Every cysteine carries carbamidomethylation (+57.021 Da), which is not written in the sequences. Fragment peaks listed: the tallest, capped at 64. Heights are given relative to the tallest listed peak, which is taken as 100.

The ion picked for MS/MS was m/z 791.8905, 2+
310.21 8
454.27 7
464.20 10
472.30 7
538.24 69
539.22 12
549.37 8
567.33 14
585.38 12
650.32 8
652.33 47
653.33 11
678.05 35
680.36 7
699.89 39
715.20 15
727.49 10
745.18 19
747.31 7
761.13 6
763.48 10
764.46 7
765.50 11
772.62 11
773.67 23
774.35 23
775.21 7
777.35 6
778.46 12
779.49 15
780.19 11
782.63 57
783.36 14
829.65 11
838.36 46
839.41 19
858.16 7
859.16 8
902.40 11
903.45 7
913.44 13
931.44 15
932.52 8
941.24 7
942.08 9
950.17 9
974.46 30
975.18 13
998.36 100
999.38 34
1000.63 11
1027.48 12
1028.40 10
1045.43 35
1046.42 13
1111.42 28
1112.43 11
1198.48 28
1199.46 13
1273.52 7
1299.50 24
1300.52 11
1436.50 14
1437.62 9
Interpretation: LAVTSLCWNPMYK (confident)
Chemical formula: C72H111N17O19S2
Monoisotopic mass: 1581.7684 Da
Precursor mass error: -1.2 ppm
Explained intensity: 65%
Measured neutral mass: 1581.766 Da
Matched peaks: 310.21 is y2, 454.27 is b5-H2O, 472.30 is b5, 538.24 is y4, 539.22 is y4 M+1, 567.33 is b6-H2O, 585.38 is b6, 650.32 is y10(2+), 652.33 is y5, 653.33 is y5 M+1, 699.89 is y11(2+), 782.63 is p-H2O(2+), 838.36 is y6, 839.41 is y6 M+1, 913.44 is b8-H2O, 931.44 is b8, 932.52 is b8 M+1, 998.36 is y7, 999.38 is y7 M+1, 1027.48 is b9-H2O, 1045.43 is b9, 1046.42 is b9 M+1, 1111.42 is y8, 1112.43 is y8 M+1, 1198.48 is y9, 1199.46 is y9 M+1, 1273.52 is b11, 1299.50 is y10, 1300.52 is y10 M+1, 1436.50 is b12, 1437.62 is b12 M+1

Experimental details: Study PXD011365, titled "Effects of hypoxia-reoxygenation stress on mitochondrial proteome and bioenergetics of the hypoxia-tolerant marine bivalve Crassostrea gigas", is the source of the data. Taxon: Magallana gigas. The sample: material: gill mitochondria; extract: phosphoprotein-enriched mitochondrial proteins. Protein cleavage by trypsin. Fragments were measured at unit resolution, so match them within 0.5 m/z.